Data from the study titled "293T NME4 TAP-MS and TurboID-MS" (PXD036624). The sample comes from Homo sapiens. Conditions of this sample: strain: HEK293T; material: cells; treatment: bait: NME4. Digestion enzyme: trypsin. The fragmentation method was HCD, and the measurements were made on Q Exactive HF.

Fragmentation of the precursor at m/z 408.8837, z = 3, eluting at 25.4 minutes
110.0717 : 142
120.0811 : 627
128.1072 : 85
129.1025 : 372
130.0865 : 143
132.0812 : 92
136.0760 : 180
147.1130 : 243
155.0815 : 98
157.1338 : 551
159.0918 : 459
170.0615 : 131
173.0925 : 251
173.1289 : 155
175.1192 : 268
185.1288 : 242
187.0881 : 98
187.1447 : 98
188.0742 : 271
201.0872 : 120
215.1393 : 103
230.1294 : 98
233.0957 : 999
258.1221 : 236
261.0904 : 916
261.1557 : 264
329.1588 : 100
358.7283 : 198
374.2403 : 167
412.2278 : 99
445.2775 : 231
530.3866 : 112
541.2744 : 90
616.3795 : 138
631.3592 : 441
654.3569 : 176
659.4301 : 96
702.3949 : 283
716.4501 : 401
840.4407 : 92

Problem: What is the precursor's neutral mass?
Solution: The m/z less the proton mass (1.00728), all multiplied by 3, is 1223.629 Da.

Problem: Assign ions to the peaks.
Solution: 147.1130 y1, 412.2278 y3, 541.2744 y4, 654.3569 y5, 840.4407 y6, 201.0872 b2, 129.1025 y1-H2O, 130.0865 y1-NH3, 173.0925 a2, 110.0717 imm. H, 159.0918 imm. W

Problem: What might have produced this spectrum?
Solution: AELAWLEHQK (prob. 99%)

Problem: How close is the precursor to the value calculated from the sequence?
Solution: Using the theoretical m/z of 408.8839, one obtains an error of -0.5 ppm.

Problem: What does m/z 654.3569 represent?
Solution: m/z 654.3569 is labelled y5, which refers to the last 5 residues (LEHQK), charge 1+.

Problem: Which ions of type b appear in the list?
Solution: b2.

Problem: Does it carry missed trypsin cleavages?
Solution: None present.